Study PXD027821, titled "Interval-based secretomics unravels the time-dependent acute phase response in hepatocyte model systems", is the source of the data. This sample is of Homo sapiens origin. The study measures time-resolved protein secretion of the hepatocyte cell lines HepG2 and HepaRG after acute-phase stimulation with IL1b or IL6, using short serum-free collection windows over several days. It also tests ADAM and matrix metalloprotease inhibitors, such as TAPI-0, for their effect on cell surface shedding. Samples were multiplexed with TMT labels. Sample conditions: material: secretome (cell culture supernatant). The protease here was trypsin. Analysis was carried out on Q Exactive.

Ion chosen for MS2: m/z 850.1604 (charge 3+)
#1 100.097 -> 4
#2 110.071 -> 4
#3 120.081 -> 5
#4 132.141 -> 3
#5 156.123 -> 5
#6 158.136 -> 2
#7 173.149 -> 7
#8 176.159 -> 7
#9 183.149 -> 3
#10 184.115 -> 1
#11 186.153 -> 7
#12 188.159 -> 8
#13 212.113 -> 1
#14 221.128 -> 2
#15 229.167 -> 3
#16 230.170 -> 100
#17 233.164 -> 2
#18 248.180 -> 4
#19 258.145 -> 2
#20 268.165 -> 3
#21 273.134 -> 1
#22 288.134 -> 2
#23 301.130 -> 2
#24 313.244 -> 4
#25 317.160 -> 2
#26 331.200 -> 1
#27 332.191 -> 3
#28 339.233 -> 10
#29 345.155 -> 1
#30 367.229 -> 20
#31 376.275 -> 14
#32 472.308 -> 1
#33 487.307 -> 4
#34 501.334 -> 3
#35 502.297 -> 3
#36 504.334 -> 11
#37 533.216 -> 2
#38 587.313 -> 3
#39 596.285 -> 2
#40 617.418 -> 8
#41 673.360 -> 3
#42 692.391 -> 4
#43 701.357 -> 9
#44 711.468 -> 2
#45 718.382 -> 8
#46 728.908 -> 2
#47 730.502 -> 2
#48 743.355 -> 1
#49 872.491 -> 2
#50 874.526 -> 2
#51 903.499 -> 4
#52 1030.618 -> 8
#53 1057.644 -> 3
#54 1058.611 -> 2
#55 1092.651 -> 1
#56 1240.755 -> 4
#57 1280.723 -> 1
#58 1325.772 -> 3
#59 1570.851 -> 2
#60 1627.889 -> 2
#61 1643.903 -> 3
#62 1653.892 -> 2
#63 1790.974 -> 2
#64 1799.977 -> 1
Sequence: [TMT6plex]-HYGNK[TMT6plex]PIGMGGTFIIQK[TMT6plex] - 99%
Chemical formula: C109[13C]12H193N26[15N]3O28S
Calculated monoisotopic mass: 2547.4604 Da
Backbone bonds with an ion: 12 of 16
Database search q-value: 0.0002
From protein: Ester hydrolase C11orf54 (C11orf54, Q9H0W9)
Species: Homo sapiens
Precursor neutral mass: 2547.459 Da
Residues the ladder does not order: Y2-G3, P6-I7, T12-F13
Peak labels: 230.170 [cleaved tag], 367.229 [b_1], 376.275 [y_1], 504.334 [y_2], 339.233 [a_1], 701.357 [b_4], 1030.618 [a_5], 617.418 [y_3], 120.081 [F immonium], 110.071 [H immonium], 692.391 [internal YGNK[TMT6plex]], 487.307 [y_2-NH3], 502.297 [a_2], 587.313 [b_3], 673.360 [a_4], 1325.772 [b_8], 268.165 [internal PIG], 730.502 [y_4], 1058.611 [b_5], 1570.851 [b_11], 728.908 [b_9(2+)], 1653.892 [b_12-H2O], 1280.723 [y_10], 184.115 [b_1(2+)], 1092.651 [y_8]